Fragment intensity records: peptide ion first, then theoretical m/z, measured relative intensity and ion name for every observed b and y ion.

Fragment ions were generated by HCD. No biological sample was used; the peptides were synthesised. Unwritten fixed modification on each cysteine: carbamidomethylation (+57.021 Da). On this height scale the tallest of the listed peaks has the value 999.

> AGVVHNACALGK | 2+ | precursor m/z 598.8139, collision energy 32
129.066 Th / 30 "b2", 147.113 Th / 360 "y1", 204.134 Th / 999 "y2", 228.134 Th / 709 "b3", 317.218 Th / 360 "y3"
327.203 Th / 60 "b4", 388.255 Th / 120 "y4", 405.190 Th / 80 "b8^2", 435.716 Th / 929 "y8^2", 464.262 Th / 280 "b5"
485.250 Th / 350 "y9^2", 534.785 Th / 50 "y10^2", 548.286 Th / 180 "y5", 563.295 Th / 180 "y11^2", 578.305 Th / 170 "b6"
619.323 Th / 270 "y6", 649.342 Th / 210 "b7", 733.366 Th / 749 "y7", 809.372 Th / 270 "b8", 870.425 Th / 939 "y8"
880.409 Th / 549 "b9", 969.493 Th / 270 "y9", 993.493 Th / 220 "b10", 1050.515 Th / 130 "b11"

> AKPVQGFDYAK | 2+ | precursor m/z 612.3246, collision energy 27
147.113 Th / 40 "y1", 200.139 Th / 270 "b2", 218.150 Th / 20 "y2", 381.213 Th / 70 "y3", 496.240 Th / 20 "y4"
512.759 Th / 999 "y9^2", 576.806 Th / 70 "y10^2", 643.309 Th / 20 "y5", 700.330 Th / 130 "y6", 828.389 Th / 180 "y7"
843.436 Th / 30 "b8", 927.457 Th / 70 "y8", 1006.499 Th / 30 "b9", 1024.510 Th / 909 "y9", 1077.536 Th / 20 "b10"

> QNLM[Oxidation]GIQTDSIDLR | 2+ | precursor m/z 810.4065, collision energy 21
175.119 Th / 51 "y1", 243.109 Th / 51 "b2", 288.203 Th / 128 "y2", 356.193 Th / 51 "b3", 403.230 Th / 102 "y3"
503.228 Th / 51 "b4", 603.346 Th / 77 "y5", 632.814 Th / 51 "y11^2", 673.334 Th / 77 "b6", 689.356 Th / 77 "y12^2"
718.373 Th / 77 "y6", 801.392 Th / 999 "b7", 819.421 Th / 154 "y7", 947.479 Th / 333 "y8", 1117.585 Th / 179 "y10"
1264.620 Th / 77 "y11", 1332.610 Th / 26 "b12", 1377.704 Th / 51 "y12"

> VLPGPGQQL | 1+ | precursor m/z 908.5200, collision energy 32
260.160 Th / 10 "y2", 542.293 Th / 230 "y5", 599.315 Th / 70 "y6", 649.367 Th / 20 "b7", 696.367 Th / 999 "y7"
777.425 Th / 10 "b8", 809.452 Th / 20 "y8"

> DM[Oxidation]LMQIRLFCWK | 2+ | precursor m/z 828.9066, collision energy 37
147.113 Th / 310 "y1", 263.070 Th / 999 "b2", 333.192 Th / 300 "y2", 376.154 Th / 350 "b3", 493.223 Th / 300 "y3"
640.291 Th / 80 "y4", 641.333 Th / 70 "y9^2", 753.375 Th / 70 "y5", 909.476 Th / 230 "y6", 1022.560 Th / 320 "y7"
1150.619 Th / 470 "y8", 1281.659 Th / 440 "y9", 1394.744 Th / 120 "y10"

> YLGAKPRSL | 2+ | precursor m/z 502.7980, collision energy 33
277.155 Th / 170 "b2", 300.695 Th / 40 "y5^2", 334.176 Th / 140 "b3", 336.214 Th / 20 "y6^2", 364.724 Th / 509 "y7^2"
375.235 Th / 10 "y3", 393.735 Th / 10 "b7^2", 405.213 Th / 20 "b4", 421.266 Th / 500 "y8^2", 472.288 Th / 460 "y4"
600.383 Th / 140 "y5", 671.420 Th / 80 "y6", 728.441 Th / 999 "y7", 841.525 Th / 90 "y8"

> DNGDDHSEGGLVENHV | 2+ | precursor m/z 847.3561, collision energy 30
230.077 Th / 120 "b2", 255.145 Th / 999 "y2", 369.188 Th / 500 "y3", 402.126 Th / 60 "b4", 498.231 Th / 420 "y4"
517.153 Th / 90 "b5", 589.283 Th / 270 "y11^2", 597.299 Th / 220 "y5", 646.797 Th / 200 "y12^2", 654.211 Th / 440 "b6"
704.310 Th / 60 "y13^2", 710.383 Th / 50 "y6", 732.821 Th / 250 "y14^2", 741.243 Th / 280 "b7", 767.405 Th / 80 "y7"
788.817 Th / 480 "b15^2", 789.843 Th / 400 "y15^2", 824.426 Th / 310 "y8", 870.286 Th / 270 "b8", 927.307 Th / 80 "b9"
953.469 Th / 180 "y9", 984.329 Th / 220 "b10", 1040.501 Th / 410 "y10", 1097.413 Th / 370 "b11", 1177.560 Th / 100 "y11"
1196.481 Th / 260 "b12", 1292.587 Th / 50 "y12", 1325.524 Th / 180 "b13", 1439.567 Th / 220 "b14"

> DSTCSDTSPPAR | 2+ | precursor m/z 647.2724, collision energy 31
175.119 Th / 140 "y1", 203.066 Th / 100 "b2", 343.209 Th / 170 "y3", 440.262 Th / 999 "y4", 464.145 Th / 90 "b4"
495.719 Th / 90 "y9^2", 527.294 Th / 450 "y5", 628.341 Th / 480 "y6", 743.368 Th / 450 "y7", 830.400 Th / 929 "y8"
990.431 Th / 380 "y9", 1091.479 Th / 90 "y10"

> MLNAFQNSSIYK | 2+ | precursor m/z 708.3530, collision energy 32
147.113 Th / 230 "y1", 245.132 Th / 699 "b2", 310.176 Th / 539 "y2", 359.175 Th / 749 "b3", 420.217 Th / 20 "y7^2"
423.260 Th / 150 "y3", 430.212 Th / 240 "b4", 493.751 Th / 60 "y8^2", 510.292 Th / 220 "y4", 529.269 Th / 10 "y9^2"
577.280 Th / 50 "b5", 586.291 Th / 20 "y10^2", 597.324 Th / 280 "y5", 642.833 Th / 10 "y11^2", 705.339 Th / 20 "b6"
711.367 Th / 579 "y6", 839.426 Th / 619 "y7", 986.494 Th / 999 "y8", 993.446 Th / 10 "b9", 1057.531 Th / 549 "y9"
1171.574 Th / 849 "y10", 1284.658 Th / 80 "y11"

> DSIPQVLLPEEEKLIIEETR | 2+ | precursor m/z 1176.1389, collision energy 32
175.119 Th / 10 "y1", 203.066 Th / 10 "b2", 276.167 Th / 80 "y2", 316.150 Th / 10 "b3", 405.209 Th / 50 "y3"
413.203 Th / 10 "b4", 534.252 Th / 40 "y4", 541.262 Th / 20 "b5", 640.330 Th / 120 "b6", 647.336 Th / 70 "y5"
743.393 Th / 90 "y12^2", 753.414 Th / 90 "b7", 760.420 Th / 60 "y6", 799.935 Th / 60 "y13^2", 856.477 Th / 30 "y14^2"
873.504 Th / 50 "y7", 906.012 Th / 50 "y15^2", 1001.599 Th / 90 "y8", 1018.567 Th / 330 "y17^2", 1130.642 Th / 30 "y9"
1259.684 Th / 50 "y10", 1388.727 Th / 20 "y11", 1485.780 Th / 999 "y12", 1598.864 Th / 210 "y13", 1711.948 Th / 100 "y14"

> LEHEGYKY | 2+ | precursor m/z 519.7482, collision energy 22
182.081 Th / 280 "y1", 243.134 Th / 230 "b2", 310.176 Th / 100 "y2", 380.193 Th / 130 "b3", 398.685 Th / 999 "y6^2"
429.211 Th / 589 "b7^2", 463.206 Th / 150 "y7^2", 473.239 Th / 20 "y3", 509.235 Th / 130 "b4", 530.261 Th / 150 "y4"
566.257 Th / 30 "b5", 659.304 Th / 170 "y5", 729.320 Th / 370 "b6", 796.362 Th / 390 "y6", 857.415 Th / 250 "b7"
925.405 Th / 70 "y7"

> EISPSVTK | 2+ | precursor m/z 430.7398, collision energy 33
147.113 Th / 400 "y1", 243.134 Th / 70 "b2", 248.160 Th / 529 "y2", 266.160 Th / 659 "y5^2", 309.676 Th / 130 "y6^2"
347.229 Th / 200 "y3", 434.261 Th / 480 "y4", 531.314 Th / 909 "y5", 618.346 Th / 999 "y6", 731.430 Th / 40 "y7"

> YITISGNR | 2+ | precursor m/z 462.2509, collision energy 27
175.119 Th / 10 "y1", 277.155 Th / 170 "b2", 346.183 Th / 50 "y3", 378.202 Th / 60 "b3", 433.215 Th / 240 "y4"
546.299 Th / 140 "y5", 647.347 Th / 999 "y6", 760.431 Th / 50 "y7"